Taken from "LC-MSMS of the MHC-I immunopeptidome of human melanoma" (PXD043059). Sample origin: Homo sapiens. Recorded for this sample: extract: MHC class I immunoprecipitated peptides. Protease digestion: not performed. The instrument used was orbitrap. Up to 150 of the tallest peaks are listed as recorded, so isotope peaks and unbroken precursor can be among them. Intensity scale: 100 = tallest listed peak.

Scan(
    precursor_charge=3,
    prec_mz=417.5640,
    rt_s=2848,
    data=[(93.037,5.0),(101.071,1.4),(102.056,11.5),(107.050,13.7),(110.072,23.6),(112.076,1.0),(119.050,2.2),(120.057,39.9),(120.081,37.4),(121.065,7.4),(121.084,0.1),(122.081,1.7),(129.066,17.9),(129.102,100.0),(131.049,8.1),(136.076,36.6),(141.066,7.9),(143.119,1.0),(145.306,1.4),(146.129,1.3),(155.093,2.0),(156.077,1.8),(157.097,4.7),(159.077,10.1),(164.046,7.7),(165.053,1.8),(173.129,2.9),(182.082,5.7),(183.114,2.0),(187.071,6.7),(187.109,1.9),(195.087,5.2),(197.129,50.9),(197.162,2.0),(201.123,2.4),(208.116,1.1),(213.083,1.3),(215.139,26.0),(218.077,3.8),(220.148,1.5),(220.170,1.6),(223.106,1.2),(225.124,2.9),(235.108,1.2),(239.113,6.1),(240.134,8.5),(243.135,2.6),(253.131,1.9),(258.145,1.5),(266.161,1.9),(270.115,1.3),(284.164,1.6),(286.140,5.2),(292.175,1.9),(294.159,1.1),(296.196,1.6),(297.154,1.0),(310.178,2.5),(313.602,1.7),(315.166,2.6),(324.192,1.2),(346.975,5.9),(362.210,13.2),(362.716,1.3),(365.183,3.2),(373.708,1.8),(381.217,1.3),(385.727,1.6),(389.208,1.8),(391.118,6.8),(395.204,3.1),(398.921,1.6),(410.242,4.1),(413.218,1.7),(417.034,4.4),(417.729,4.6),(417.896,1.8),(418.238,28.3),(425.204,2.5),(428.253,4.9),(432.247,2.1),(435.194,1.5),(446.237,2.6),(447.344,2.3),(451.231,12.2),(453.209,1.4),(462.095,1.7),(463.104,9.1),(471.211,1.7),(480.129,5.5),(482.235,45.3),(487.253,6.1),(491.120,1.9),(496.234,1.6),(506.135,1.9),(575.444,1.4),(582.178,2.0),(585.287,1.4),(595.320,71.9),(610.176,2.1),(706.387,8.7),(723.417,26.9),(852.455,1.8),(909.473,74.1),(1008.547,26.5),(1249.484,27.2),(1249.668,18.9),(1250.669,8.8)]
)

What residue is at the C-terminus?
The residue is tyrosine (Y).

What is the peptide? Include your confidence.
EIVGEKLSRGY
Match confidence: 0.99

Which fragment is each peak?
y(1)+ at 182.082; y(3)+ at 395.204; y(4)+ at 482.235; y(5)+ at 595.320; y(6)+ at 723.417; y(6)++ at 362.210; y(7)+ at 852.455; y(8)+ at 909.473; y(9)+ at 1008.547; b(2)+ at 243.135; y(6)-NH3+ at 706.387; y(8)-H2O++ at 446.237; b(2)-H2O+ at 225.124; b(3)-H2O+ at 324.192; b(4)-H2O+ at 381.217; a(1)+ at 102.056; a(2)+ at 215.139; parent+ at 1250.669; int. VGE at 286.140; int. GEK-H2O at 297.154; int. GEK at 315.166; int. GEKL at 428.253; Imm-Y at 136.076; y(6)++ isotope at 362.716

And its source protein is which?
Protein O-mannosyl-transferase 1 (POMT1, Q9Y6A1), residues 492 to 502.

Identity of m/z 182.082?
Ion: y(1)+. m/z: 182.082. Corresponds to the last residue (Y), charge 1+.

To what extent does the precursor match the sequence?
The m/z calculates to 417.5628, so the error is +2.8 ppm.